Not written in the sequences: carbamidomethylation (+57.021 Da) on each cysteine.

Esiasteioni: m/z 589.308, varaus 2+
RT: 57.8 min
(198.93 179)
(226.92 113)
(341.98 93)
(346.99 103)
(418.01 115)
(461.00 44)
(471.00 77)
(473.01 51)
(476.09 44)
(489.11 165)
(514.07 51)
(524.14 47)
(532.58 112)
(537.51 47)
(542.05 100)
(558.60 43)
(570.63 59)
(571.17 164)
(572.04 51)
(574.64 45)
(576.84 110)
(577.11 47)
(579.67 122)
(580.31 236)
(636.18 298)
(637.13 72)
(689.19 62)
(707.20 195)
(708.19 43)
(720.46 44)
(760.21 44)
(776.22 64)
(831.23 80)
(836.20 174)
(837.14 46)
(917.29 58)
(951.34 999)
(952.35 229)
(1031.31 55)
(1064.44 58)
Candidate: LLDEAFAAAEK (prob. 0.99)
Modified residues: none; Elemental formula: C53H84N12O18; Monoisotopic mass: 1176.6027 Da; Bond coverage: 9 of 10; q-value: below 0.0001; Stretches of unproven order: A9-E10
Peaks accounted for:
(198.93 179) [a2]
(226.92 113) [b2]
(341.98 93) [b3]
(346.99 103) [y3]
(418.01 115) [y4]
(461.00 44) [unassigned]
(471.00 77) [unassigned]
(473.01 51) [unassigned]
(476.09 44) [y9^2+]
(489.11 165) [y5]
(514.07 51) [a5]
(524.14 47) [b5-H2O]
(532.58 112) [y10^2+]
(537.51 47) [unassigned]
(542.05 100) [b5]
(558.60 43) [unassigned]
(570.63 59) [unassigned]
(571.17 164) [unassigned]
(572.04 51) [unassigned]
(574.64 45) [unassigned]
(576.84 110) [unassigned]
(577.11 47) [unassigned]
(579.67 122) [unassigned]
(580.31 236) [precursor-H2O^2+]
(636.18 298) [y6]
(637.13 72) [y6 isotope]
(689.19 62) [unassigned]
(707.20 195) [y7]
(708.19 43) [y7 isotope]
(720.46 44) [unassigned]
(760.21 44) [b7]
(776.22 64) [unassigned]
(831.23 80) [b8]
(836.20 174) [y8]
(837.14 46) [y8 isotope]
(917.29 58) [unassigned]
(951.34 999) [y9]
(952.35 229) [y9 isotope]
(1031.31 55) [b10]
(1064.44 58) [y10]

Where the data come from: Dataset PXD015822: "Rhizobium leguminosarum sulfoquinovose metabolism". The sample comes from Rhizobium cf. leguminosarum. The sample: material: whole cell lysate; treatment: sulfoquinovose. Digested with trypsin. Instrument: LTQ Orbitrap Elite, CID. Fragment masses are of low resolution, good to about 0.5 m/z.